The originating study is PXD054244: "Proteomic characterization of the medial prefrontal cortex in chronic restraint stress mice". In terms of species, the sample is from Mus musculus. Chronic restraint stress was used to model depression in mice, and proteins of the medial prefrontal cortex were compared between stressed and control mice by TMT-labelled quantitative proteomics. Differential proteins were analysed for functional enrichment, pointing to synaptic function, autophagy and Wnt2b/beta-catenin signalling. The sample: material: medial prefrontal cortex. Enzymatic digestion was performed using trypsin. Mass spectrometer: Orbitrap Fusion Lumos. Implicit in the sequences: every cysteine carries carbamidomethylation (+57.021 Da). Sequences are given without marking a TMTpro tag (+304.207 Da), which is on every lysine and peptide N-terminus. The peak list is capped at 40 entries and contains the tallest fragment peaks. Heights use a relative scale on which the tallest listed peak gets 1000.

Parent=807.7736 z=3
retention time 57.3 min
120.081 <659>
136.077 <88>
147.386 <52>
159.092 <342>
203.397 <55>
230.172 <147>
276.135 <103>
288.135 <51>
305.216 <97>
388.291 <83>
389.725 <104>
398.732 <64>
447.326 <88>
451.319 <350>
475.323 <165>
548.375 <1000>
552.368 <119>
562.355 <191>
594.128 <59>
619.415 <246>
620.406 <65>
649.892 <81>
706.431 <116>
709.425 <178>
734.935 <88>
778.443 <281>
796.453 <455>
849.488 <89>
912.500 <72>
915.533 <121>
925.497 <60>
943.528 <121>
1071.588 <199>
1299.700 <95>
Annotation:
y1: 451.319
y2: 548.375
y3: 619.415
b2: 475.323
b3: 562.355
b4: 709.425
b5: 796.453
b6: 943.528
b7: 1071.588
b9: 1299.700
b5-H2O: 778.443
a2: 447.326
a6: 915.533
internal-FQ: 276.135
internal-WT: 288.135
immonium F: 120.081
immonium W: 159.092
cleaved tag: 305.216
Proposed peptide: GLSFSFQLDSWTEAPK [0.99]
Monoisotopic mass: 2420.2873 Da
Mass error: +4.8 ppm
Bond coverage: 10 of 15
Protein: Phagosome assembly factor 1 (Phaf1, Q922R1)
Residues: 133-148
Taxon: Mus musculus
Measured neutral mass: 2420.299 Da